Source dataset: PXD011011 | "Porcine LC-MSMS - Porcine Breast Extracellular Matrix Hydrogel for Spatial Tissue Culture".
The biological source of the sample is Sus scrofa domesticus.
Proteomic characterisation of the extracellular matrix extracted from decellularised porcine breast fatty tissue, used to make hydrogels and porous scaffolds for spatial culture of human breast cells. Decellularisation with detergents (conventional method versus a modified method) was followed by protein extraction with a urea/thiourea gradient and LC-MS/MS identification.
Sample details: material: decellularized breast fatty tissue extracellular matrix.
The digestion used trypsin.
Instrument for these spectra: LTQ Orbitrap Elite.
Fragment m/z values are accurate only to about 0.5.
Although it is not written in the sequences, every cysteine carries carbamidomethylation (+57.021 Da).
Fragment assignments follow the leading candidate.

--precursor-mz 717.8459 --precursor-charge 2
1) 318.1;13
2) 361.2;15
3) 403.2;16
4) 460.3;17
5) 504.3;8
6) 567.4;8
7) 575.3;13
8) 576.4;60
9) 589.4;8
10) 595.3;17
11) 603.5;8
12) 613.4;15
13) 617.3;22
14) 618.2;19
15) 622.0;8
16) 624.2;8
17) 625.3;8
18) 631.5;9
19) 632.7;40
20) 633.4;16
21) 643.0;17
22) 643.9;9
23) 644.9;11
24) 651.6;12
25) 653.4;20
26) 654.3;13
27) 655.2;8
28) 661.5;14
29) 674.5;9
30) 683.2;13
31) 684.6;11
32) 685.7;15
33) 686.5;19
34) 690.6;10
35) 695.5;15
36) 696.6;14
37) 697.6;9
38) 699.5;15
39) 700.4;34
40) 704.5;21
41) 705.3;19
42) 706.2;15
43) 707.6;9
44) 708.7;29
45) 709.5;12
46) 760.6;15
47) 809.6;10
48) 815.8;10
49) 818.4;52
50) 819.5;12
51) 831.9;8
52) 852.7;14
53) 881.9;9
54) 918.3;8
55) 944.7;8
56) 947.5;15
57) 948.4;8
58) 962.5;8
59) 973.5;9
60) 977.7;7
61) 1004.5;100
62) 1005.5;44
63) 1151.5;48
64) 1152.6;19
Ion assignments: 361.2: y3, 460.3: y4, 575.3: y5, 576.4: y10^2+, 589.4: a6, 617.3: b6, 632.7: y11^2+, 661.5: y12^2+, 704.5: y6, 818.4: y7, 819.5: y7 isotope, 947.5: y8, 948.4: y8 isotope, 1004.5: y9, 1005.5: y9 isotope, 1151.5: y10, 1152.6: y10 isotope
ID: IGIFGENEDVADR
Certainty: 99%
Modifications: none; Elemental formula: C61H95N17O23; Calculated mass: 1433.6787 Da; Precursor mass error: -1.0 ppm; Matched intensity: 46%; Bond coverage: 10 of 12; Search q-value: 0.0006; Order not fixed by the main ion series: A11-R13